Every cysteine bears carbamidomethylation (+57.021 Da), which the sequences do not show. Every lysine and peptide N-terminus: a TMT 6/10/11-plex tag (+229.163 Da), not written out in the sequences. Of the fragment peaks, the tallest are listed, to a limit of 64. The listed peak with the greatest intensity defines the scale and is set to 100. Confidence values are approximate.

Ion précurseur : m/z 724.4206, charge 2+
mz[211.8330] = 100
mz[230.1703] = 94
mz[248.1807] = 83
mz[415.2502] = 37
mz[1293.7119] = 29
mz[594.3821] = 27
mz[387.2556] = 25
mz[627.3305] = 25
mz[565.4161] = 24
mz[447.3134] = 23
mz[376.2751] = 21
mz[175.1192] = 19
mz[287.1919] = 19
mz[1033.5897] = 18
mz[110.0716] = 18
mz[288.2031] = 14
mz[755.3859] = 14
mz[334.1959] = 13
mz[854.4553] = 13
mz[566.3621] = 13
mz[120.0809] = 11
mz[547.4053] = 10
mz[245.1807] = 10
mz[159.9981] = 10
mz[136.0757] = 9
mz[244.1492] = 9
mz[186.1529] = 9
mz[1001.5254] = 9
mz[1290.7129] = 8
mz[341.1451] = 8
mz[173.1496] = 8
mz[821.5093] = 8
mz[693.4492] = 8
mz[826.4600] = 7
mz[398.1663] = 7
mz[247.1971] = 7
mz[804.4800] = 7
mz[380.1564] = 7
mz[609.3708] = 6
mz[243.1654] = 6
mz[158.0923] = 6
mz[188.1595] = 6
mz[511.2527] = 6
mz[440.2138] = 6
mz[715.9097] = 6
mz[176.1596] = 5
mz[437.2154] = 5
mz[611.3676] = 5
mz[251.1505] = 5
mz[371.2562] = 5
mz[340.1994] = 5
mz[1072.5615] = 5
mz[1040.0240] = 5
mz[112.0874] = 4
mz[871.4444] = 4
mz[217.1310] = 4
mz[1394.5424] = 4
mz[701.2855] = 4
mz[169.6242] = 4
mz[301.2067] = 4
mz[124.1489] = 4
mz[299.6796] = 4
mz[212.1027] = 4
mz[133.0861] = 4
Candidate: GQPDQVFAK
How sure: 0.99
Runners-up: -
Modified residues: only the fixed ones | Molecular formula: C60[13C]8H108N14[15N]2O18 | Share of listed intensity explained: 43% | Species: Synechococcus elongatus
Identified fragments:
376.28 → y1
447.31 → y2
594.38 → y3
693.45 → y4
821.51 → y5
1033.59 → y7
287.19 → b1
415.25 → b2
627.33 → b4
755.39 → b5
854.46 → b6
1001.53 → b7
1072.56 → b8
804.48 → y5-17
387.26 → a2
826.46 → a6
715.91 → precursor-17^2
341.15 → internal QPD
440.21 → internal PDQV
120.08 → imm(F)
230.17 → tag ion

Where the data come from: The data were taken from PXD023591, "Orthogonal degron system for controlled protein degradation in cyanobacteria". Species of origin: Synechococcus elongatus PCC 7942 = FACHB-805. Sample details: strain: PCC 7942; method: TMT labelling, nanoLC-MS/MS Q Exactive HF-X, HCD DDA; mixed conditions: uninduced, 2 h induced, 4 h induced degron system (3 replicates each). Cleavage enzyme: trypsin.